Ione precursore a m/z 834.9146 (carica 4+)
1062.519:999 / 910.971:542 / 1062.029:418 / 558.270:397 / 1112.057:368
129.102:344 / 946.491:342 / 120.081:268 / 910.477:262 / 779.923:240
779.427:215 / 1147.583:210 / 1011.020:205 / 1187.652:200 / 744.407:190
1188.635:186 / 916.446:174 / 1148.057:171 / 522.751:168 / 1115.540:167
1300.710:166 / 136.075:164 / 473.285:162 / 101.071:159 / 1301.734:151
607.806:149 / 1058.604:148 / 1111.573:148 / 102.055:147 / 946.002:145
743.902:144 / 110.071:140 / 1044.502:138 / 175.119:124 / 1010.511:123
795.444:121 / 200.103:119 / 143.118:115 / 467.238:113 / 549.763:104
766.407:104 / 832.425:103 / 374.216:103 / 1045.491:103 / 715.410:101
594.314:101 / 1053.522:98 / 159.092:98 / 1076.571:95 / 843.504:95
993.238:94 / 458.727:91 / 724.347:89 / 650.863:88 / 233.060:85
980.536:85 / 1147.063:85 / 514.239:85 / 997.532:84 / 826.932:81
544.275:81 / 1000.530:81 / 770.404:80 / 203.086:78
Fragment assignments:
y1+ +R 175.12
y3+ +QA 374.22
y4+ +V 473.29
y6+ +EI 715.41
y7+ +K 843.50
y9+ +NT 1058.60
y10+ +E 1187.65
y10++ 594.31
y11+ +L 1300.71
y11++ 650.86
y12++ +W 743.90
y13++ +A 779.43
y15++ +FD 910.48
y16++ +A 946.00
y17++ +E 1010.51
y18++ +C 1062.03
y20++ +AV 1147.06
b2++ +KK 129.10
b8+ 916.45
b8++ 458.73
b9+ +Q 1044.50
b9++ 522.75
b10+ +A 1115.54
b10++ 558.27
b11++ +V 607.81
y13-H2O++ 770.40
y18-NH3++ 1053.52
b9-NH3++ 514.24
b10-NH3++ 549.76
int. AQ 200.10
int. VC 203.09
int. CE 233.06
Imm-Q 101.07
Imm-E 102.06
Imm-F 120.08
Imm-W 159.09
y12++ isotope 744.41
y13++ isotope 779.92
y15++ isotope 910.97
y17++ isotope 1011.02
Peptide: KKTNDEEAQAVCEAFDAWLENTKEIVQAR (prob. 0.99)
Molecular formula: C143H226N40O50S
Calculated mass: 3335.6092 Da
Mass error: +6.0 ppm
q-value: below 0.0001
Taxon: Akkermansia muciniphila
Observed mass: 3335.629 Da
Stretches of unproven order: T3-A8, F15-D16, N21-T22, E24-I25, Q27-A28

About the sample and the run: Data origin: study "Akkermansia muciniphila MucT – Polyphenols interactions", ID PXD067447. The sample was taken from Akkermansia muciniphila ATCC BAA-835. Experimental condition: strain: MucT (ATCC BAA-835); material: cells; medium: basal medium; treatment: vehicle control; time: 12 h. The protein sample was treated with trypsin for digestion. Instrument and fragmentation method: Orbitrap Exploris 480, HCD.